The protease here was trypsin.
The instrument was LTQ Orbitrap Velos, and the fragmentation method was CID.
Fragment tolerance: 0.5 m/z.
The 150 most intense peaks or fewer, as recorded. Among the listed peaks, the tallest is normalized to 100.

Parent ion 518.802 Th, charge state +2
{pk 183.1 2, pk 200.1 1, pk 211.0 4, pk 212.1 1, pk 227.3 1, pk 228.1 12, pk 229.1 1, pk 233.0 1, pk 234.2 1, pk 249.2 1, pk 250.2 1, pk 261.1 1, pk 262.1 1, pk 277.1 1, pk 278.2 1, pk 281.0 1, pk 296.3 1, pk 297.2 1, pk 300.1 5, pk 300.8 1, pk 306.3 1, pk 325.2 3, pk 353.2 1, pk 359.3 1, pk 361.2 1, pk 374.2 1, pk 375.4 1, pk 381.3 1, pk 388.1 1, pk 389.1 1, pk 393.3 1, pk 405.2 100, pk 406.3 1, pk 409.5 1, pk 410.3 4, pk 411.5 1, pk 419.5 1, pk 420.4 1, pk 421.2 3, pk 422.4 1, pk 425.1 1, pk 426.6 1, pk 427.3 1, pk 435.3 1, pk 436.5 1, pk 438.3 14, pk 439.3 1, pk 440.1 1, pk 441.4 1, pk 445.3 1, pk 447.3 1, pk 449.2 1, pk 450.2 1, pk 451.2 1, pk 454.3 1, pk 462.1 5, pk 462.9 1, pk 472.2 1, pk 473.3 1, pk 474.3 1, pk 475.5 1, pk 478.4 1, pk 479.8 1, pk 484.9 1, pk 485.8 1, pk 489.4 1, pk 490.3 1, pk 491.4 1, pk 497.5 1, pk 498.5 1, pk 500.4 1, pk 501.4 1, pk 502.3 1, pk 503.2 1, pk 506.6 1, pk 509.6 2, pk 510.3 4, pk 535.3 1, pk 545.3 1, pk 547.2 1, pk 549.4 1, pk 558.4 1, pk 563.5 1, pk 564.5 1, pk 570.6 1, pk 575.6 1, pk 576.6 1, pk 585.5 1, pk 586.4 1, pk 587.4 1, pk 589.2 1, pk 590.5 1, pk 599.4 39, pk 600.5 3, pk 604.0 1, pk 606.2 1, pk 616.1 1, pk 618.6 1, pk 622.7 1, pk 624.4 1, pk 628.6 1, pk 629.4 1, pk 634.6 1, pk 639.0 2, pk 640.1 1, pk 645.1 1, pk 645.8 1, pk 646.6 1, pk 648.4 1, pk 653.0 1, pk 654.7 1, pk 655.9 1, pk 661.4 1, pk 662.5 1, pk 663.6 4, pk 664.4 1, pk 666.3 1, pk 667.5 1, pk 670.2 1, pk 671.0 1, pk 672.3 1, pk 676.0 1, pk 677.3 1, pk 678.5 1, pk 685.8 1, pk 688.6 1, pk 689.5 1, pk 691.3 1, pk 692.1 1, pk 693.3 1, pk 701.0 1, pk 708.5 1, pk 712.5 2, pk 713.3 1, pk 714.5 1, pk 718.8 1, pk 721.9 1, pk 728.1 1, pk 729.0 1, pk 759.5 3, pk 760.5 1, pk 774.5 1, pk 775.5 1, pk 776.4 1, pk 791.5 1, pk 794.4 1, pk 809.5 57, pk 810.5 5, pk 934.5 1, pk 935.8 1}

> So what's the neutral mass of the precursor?
1035.589 Da, calculated as (m/z − 1.00728) × 2.

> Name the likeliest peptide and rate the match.
1) INPLPPVMR (prob. 0.99)

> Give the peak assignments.
y3 405.2, y7 809.5, y5 599.4, b4 438.3, b2 228.1, y5++ 300.1, y7 iso1 810.5, y8++ 462.1, b2-NH3 211.0, a4 410.3, b3 325.2, y5 iso1 600.5, b4-NH3 421.2, y3 iso1 406.3, b4 iso1 439.3, b4-NH3 iso1 422.4

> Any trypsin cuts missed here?
None present.

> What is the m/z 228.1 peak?
You are looking at b2 at m/z 228.1, which corresponds to the first 2 residues (IN), charge 1+.

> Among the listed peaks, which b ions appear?
b2, b3 and b4.